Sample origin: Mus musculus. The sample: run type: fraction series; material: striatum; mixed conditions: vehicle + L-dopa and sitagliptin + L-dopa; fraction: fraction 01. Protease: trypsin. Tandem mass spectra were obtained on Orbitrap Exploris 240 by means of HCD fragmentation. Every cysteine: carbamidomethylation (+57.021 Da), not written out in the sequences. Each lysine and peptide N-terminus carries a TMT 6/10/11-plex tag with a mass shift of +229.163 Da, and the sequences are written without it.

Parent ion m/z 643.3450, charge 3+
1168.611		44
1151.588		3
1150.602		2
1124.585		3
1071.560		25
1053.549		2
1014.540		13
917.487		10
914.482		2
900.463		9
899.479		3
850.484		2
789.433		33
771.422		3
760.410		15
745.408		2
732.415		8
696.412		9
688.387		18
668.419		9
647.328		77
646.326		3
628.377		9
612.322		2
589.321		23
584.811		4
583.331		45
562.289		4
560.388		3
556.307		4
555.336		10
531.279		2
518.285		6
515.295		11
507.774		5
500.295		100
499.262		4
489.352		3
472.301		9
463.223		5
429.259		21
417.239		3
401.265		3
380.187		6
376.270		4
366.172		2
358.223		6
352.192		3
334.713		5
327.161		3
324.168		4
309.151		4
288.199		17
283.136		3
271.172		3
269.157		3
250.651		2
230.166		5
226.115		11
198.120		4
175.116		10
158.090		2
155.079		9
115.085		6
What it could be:
1. GAAAM(+15.99)IPGPQTVATEIR [99%]
PTMs: oxidation on M5
Elemental formula: C80[13C]4H143N22[15N]O26S
Share of listed intensity explained: 85%
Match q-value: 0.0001
Species: Mus musculus
Precursor neutral mass: 1927.013 Da
Fragment annotation:
ion	m/z
PG internal	155.079
y1-NH3	158.090
y1	175.116
PQ-CO internal	198.120
PQ internal	226.115
tag ion	230.166
y2-NH3	271.172
GPQ internal	283.136
y2	288.199
PQT-H2O internal	309.151
PQT internal	327.161
b2	358.223
PGPQ internal	380.187
a3	401.265
y3	417.239
b3	429.259
a4	472.301
y9-NH3^2	499.262
b4	500.295
y9^2	507.774
y4	518.285
b5-CH4SO	583.331
y11^2	584.811
y5	589.321
b5	647.328
y6	688.387
b6-CH4SO	696.412
a6	732.415
b6	760.410
y7-H2O	771.422
y7	789.433
b8-CH4SO	850.484
y8-H2O	899.479
y8-NH3	900.463
b8	914.482
y8	917.487
y9	1014.540
y10-H2O	1053.549
y10	1071.560
y11-H2O	1150.602
y11-NH3	1151.588
y11	1168.611